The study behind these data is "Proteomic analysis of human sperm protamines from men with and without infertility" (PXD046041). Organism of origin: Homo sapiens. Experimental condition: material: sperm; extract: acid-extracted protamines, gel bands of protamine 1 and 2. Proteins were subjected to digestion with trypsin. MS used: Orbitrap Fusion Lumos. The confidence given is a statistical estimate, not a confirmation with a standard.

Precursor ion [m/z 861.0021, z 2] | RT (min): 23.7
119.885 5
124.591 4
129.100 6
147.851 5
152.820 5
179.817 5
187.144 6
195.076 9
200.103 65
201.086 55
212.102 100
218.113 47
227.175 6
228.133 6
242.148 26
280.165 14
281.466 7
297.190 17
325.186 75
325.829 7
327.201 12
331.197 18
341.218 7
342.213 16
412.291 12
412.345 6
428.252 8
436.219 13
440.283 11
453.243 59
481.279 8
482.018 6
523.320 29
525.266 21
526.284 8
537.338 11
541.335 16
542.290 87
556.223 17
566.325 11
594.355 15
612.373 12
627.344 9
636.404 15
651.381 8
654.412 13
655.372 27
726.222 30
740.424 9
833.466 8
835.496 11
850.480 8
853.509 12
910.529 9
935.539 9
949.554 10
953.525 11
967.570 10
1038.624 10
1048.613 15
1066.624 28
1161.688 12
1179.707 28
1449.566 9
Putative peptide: LLGGVTIAQGGVLPNIQA - 99%
Theoretical neutral mass: 1719.9883 Da
Precursor error: +0.8 ppm
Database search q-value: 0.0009
Measured neutral mass: 1719.990 Da
Termini: one end was not made by the enzyme
Order not fixed by the main ion series: A8-Q9, P14-N15, Q17-A18
Identified fragments: 218.113 [y2 +QA], 331.197 [y3 +I], 542.290 [y5 +PN], 655.372 [y6 +L], 227.175 [b2 +LL], 341.218 [b4 +GG], 440.283 [b5 +V], 541.335 [b6 +T], 654.412 [b7 +I], 853.509 [b9 +AQ], 910.529 [b10 +G], 967.570 [b11 +G], 1066.624 [b12 +V], 1179.707 [b13 +L], 200.103 [y2-H2O], 201.086 [y2-NH3], 525.266 [y5-NH3], 523.320 [b6-H2O], 636.404 [b7-H2O], 835.496 [b9-H2O], 949.554 [b11-H2O], 1048.613 [b12-H2O], 1161.688 [b13-H2O], 412.291 [a5], 1038.624 [a12], 212.102 [internal-PN], 228.133 [internal-NI], 242.148 [internal-IQ], 325.186 [internal-LPN], 327.201 [internal-LGGV], 453.243 [internal-PNIQ]